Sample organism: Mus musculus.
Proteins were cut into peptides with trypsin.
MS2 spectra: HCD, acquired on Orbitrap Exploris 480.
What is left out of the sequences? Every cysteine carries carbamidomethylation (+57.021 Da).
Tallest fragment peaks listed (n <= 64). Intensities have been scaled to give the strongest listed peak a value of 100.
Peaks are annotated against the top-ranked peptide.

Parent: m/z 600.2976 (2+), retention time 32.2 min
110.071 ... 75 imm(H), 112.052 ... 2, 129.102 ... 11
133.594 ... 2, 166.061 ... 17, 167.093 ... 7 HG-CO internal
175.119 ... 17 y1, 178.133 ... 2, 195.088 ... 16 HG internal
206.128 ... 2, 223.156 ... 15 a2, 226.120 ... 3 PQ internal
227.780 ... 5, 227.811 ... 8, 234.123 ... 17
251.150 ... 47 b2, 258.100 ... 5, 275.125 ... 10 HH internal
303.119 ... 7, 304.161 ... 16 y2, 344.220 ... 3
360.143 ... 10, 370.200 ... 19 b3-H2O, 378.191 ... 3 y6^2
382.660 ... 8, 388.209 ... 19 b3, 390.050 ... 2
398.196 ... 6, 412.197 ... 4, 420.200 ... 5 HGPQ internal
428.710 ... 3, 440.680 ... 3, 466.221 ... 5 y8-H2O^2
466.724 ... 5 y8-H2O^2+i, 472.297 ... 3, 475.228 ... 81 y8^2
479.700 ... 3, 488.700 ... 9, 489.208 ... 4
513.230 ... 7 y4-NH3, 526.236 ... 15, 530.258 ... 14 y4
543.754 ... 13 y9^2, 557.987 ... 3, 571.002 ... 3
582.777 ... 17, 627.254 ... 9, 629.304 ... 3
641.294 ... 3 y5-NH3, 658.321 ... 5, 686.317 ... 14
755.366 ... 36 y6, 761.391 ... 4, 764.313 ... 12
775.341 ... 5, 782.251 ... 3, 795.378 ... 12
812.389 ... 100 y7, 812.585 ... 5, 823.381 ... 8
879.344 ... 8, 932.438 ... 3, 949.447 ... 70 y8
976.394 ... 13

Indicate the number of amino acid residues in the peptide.
The peptide has 10 residues.

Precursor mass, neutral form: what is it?
In daltons, 1198.581, from (m/z − 1.00728) × 2.

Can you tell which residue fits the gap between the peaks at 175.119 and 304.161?
Subtraction gives 129.042, which matches the residue mass of glutamate (E) (129.043).

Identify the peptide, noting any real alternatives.
LHHGPQPEER
Probability correct: 99%

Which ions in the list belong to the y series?
y1, y2, y4, y6, y7, y8 and y9.

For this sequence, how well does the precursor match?
The calculated m/z comes out at 600.2994, for an error of -3.1 ppm.